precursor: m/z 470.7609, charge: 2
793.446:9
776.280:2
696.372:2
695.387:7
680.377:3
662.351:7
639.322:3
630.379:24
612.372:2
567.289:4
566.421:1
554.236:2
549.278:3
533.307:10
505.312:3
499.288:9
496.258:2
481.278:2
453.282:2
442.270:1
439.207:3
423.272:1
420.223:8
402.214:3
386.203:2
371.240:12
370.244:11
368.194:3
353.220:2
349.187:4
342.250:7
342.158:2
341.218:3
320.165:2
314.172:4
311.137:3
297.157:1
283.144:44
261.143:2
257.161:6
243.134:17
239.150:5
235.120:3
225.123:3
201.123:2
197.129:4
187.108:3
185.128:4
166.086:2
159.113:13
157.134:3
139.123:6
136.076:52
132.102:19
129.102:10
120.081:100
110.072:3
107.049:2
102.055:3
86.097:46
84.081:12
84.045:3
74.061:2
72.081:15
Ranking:
1) FYGKAIEL	99%
Chemical formula: C46H69N9O12
Theoretical neutral mass: 939.5066 Da
Precursor error: +0.7 ppm
Matched intensity: 70%
Cleavages seen: 6 of 7
Protein's organism: Homo sapiens
Observed mass: 939.507 Da
Interpreted peaks:
- 132.102: y1
- 261.143: y2
- 630.379: y6
- 793.446: y7
- 311.137: b2
- 496.258: b4
- 567.289: b5
- 680.377: b6
- 243.134: y2-H2O
- 612.372: y6-H2O
- 549.278: b5-H2O
- 283.144: a2
- 157.134: AI-CO internal
- 185.128: AI internal
- 257.161: GKA internal
- 314.172: AIE internal
- 349.187: YGK internal
- 370.244: GKAI internal
- 420.223: YGKA internal
- 84.045: imm(E-H2O)
- 84.081: imm(K-NH3)
- 86.097: imm(L/I)
- 102.055: imm(E)
- 120.081: imm(F)
- 136.076: imm(Y)

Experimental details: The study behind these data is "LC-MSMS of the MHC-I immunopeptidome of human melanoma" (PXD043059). The sample analysed here came from Homo sapiens. Conditions of this sample: extract: MHC class I immunoprecipitated peptides. The spectra come from peptides that were not subjected to protease digestion. Mass spectrometer used: orbitrap.